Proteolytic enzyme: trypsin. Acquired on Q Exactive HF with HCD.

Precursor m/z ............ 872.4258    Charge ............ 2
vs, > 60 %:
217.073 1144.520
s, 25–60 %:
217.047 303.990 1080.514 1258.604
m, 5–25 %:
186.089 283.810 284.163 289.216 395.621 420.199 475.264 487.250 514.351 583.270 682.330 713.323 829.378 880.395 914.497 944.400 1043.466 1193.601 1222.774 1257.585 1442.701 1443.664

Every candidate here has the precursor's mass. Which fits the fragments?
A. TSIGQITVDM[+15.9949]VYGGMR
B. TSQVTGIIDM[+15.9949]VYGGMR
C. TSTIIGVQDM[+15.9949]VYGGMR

A, TSIGQITVDM[+15.9949]VYGGMR. Matched b and y ions stand at 10 for A, 5 for B and 5 for C.

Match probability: 99%
Interpreted peaks:
m/z 420.199: y4
m/z 583.270: y5
m/z 682.330: y6
m/z 829.378: y7
m/z 944.400: y8
m/z 1043.466: y9
m/z 1144.520: y10
m/z 1257.585: y11
m/z 1442.701: y13
m/z 487.250: b5
m/z 880.395: y8-CH4SO
m/z 1080.514: y10-CH4SO
m/z 1193.601: y11-CH4SO
m/z 713.323: y13-NH3²⁺
m/z 284.163: b3-H2O
m/z 186.089: int GQ